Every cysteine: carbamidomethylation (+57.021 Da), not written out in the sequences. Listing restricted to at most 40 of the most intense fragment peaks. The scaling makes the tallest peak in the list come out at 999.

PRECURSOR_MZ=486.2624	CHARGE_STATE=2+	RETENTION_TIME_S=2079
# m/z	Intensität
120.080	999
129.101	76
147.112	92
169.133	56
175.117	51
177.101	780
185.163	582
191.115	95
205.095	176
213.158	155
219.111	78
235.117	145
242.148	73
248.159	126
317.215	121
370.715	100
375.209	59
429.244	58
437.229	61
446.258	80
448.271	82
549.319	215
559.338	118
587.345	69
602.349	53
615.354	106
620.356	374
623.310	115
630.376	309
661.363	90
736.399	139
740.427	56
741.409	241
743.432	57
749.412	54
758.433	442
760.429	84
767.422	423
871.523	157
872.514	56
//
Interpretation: GFFATSITK (99%)
Mods: none
Formula: C46H70N10O13
Calculated monoisotopic mass: 970.5124 Da
Mass error: -2.2 ppm
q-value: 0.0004
Stretches of unproven order: G1-F2, S6-I7
Annotated peaks: 120.080 -> imm. F, 129.101 -> y1-H2O, 147.112 -> y1, 177.101 -> a2, 191.115 -> internal-FA-CO, 205.095 -> b2, 219.111 -> internal-FA, 248.159 -> y2, 375.209 -> y7-H2O²⁺, 448.271 -> y4, 549.319 -> y5, 602.349 -> y6-H2O, 620.356 -> y6, 749.412 -> y7-H2O, 767.422 -> y7
Probable second peptide in the scan: VLQALEGLK (2+, m/z 485.80): 213.158 -> b2, 317.215 -> y3, 446.258 -> y4, 559.338 -> y5, 630.376 -> y6, 758.433 -> y7, 871.523 -> y8

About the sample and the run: The proteins had been digested by trypsin. Note that the data were acquired on Orbitrap Exploris 480 with HCD fragmentation.